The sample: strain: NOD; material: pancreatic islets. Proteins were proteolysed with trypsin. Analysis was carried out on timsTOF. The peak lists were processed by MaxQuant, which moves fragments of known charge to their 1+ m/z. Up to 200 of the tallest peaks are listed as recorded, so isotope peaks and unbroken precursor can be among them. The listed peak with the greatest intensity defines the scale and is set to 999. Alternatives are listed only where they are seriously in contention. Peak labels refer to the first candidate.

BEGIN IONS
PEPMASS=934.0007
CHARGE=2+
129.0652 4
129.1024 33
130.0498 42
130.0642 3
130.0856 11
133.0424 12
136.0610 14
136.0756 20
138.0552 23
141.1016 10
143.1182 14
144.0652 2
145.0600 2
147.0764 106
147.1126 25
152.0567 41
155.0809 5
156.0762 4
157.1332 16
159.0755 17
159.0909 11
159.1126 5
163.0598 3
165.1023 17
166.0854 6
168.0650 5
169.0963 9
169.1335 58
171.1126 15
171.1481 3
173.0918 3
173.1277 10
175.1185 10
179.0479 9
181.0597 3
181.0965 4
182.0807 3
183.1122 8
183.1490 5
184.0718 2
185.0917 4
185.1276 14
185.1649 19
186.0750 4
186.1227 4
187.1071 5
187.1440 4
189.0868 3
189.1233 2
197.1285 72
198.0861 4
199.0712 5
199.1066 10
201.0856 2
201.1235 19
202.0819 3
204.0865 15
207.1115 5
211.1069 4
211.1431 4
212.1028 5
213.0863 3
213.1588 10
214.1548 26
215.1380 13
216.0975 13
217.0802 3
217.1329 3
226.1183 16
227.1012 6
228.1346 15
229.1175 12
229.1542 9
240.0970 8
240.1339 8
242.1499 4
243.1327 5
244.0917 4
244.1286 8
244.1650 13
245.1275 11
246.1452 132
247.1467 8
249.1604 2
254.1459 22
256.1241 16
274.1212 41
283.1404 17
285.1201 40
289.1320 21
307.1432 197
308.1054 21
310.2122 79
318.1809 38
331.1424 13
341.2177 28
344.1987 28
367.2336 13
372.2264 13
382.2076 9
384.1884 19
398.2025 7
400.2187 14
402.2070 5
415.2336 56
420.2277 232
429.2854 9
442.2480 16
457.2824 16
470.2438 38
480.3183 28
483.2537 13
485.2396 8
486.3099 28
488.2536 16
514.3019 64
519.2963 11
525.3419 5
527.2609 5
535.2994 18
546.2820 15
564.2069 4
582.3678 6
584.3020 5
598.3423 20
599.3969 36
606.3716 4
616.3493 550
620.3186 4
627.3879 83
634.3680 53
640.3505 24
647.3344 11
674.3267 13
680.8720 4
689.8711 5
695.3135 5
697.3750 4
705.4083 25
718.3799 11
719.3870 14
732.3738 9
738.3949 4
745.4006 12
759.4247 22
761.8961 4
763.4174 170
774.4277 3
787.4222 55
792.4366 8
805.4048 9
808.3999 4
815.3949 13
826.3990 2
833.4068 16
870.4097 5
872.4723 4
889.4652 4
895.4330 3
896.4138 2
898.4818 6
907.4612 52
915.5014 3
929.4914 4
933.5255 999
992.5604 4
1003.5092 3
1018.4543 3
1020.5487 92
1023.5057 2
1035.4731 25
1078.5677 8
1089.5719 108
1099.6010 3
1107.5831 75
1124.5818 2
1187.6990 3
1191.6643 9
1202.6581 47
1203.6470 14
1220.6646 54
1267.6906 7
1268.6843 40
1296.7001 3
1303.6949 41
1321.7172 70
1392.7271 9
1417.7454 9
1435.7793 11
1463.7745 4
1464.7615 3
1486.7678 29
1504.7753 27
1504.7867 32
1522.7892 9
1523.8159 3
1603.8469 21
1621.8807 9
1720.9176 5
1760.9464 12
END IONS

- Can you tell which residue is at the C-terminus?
  Glutamine, written Q.

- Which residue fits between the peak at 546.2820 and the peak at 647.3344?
  For a gap of 101.0524, the match is threonine (T), with residue mass 101.0477.

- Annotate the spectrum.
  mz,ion
147.08,y1 +Q
246.15,y2 +V
546.28,y6
647.33,y7 +T
213.16,b2 +LV
535.30,b5 +ANH
634.37,b6 +V
705.41,b7 +A
792.44,b8 +S
907.46,b9 +D
1020.55,b10 +I
1107.58,b11 +S
1220.66,b12 +L
1321.72,b13 +T
689.87,b14++ +G
718.38,b15++ +G
1522.79,b16 +S
761.90,b16++
1621.88,b17 +V
1720.92,b18 +V
129.07,y1-H2O
130.05,y1-NH3
228.13,y2-H2O
229.12,y2-NH3
616.35,b6-H2O
774.43,b8-H2O
889.47,b9-H2O
1003.51,b10-NH3
1089.57,b11-H2O
1202.66,b12-H2O
1203.65,b12-NH3
1303.69,b13-H2O
680.87,b14-H2O++
1417.75,b15-H2O
1504.78,b16-H2O
1603.85,b17-H2O
185.16,a2
606.37,a6
992.56,a10
143.12,internal VA-CO
145.06,internal GS
159.08,internal AS
159.11,internal SV-CO
169.10,internal SV-H2O
171.11,internal VA
173.13,internal IS-CO
183.11,internal IS-H2O
184.07,internal GGS-H2O
187.11,internal SV
187.14,internal LT-CO
197.13,internal LT-H2O
198.09,internal TGG-H2O
201.12,internal IS
202.08,internal GGS
215.14,internal LT
216.10,internal TGG
226.12,internal GSV-H2O
244.13,internal GSV
247.15,y2 iso1

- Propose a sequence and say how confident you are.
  {"LVANHVASDISLTGGSVVQ": 0.99}

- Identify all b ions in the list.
  b2, b5, b6, b7, b8, b9, b10, b11, b12, b13, b14, b15, b16, b17 and b18.